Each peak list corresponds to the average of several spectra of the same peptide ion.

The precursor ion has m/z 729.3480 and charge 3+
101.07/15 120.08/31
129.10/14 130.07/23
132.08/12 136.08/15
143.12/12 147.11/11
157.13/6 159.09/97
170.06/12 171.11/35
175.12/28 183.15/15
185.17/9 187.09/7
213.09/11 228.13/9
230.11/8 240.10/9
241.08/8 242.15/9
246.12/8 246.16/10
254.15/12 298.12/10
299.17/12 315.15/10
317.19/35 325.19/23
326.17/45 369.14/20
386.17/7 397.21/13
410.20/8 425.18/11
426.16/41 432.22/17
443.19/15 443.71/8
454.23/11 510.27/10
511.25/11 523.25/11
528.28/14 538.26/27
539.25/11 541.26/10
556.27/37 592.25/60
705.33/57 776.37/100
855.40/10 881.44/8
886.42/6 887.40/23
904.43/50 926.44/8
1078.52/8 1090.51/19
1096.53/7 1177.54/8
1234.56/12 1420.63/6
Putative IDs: {"QEQGIPLDAGSWQAIC(+57.02)DAAR": "99%"}
Modified residues: carbamidomethylation on C16
Formula: C92H144N28O32S
Intensity explained: 76%
Backbone bonds with an ion: 16 of 19
Order taken from the database: Q1-Q3, P6-L7
Assignments:
101.07/15 [a1] 120.08/31 [?]
129.10/14 [?] 130.07/23 [?]
132.08/12 [?] 136.08/15 [?]
143.12/12 [int GI-CO] 147.11/11 [?]
157.13/6 [?] 159.09/97 [immonium W]
170.06/12 [?] 171.11/35 [int GI]
175.12/28 [y1] 183.15/15 [?]
185.17/9 [?] 187.09/7 [?]
213.09/11 [?] 228.13/9 [?]
230.11/8 [a2] 240.10/9 [b2-H2O]
241.08/8 [b2-NH3] 242.15/9 [?]
246.12/8 [?] 246.16/10 [y2]
254.15/12 [?] 298.12/10 [?]
299.17/12 [int QGI] 315.15/10 [int WQ]
317.19/35 [y3] 325.19/23 [?]
326.17/45 [int PLD] 369.14/20 [b3-NH3]
386.17/7 [b3] 397.21/13 [int PLDA]
410.20/8 [?] 425.18/11 [b4-H2O]
426.16/41 [b4-NH3] 432.22/17 [y4]
443.19/15 [b4] 443.71/8 [y8-H2O 2+]
454.23/11 [int PLDAG] 510.27/10 [?]
511.25/11 [?] 523.25/11 [?]
528.28/14 [a5] 538.26/27 [b5-H2O]
539.25/11 [b5-NH3] 541.26/10 [int PLDAGS]
556.27/37 [b5] 592.25/60 [y5]
705.33/57 [y6] 776.37/100 [y7]
855.40/10 [?] 881.44/8 [b8]
886.42/6 [y8-H2O] 887.40/23 [y8-NH3]
904.43/50 [y8] 926.44/8 [?]
1078.52/8 [b11-H2O] 1090.51/19 [y9]
1096.53/7 [b11] 1177.54/8 [y10]
1234.56/12 [y11] 1420.63/6 [y13]

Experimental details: Sample source (organism): Escherichia coli. The technique used to fragment the peptides was HCD.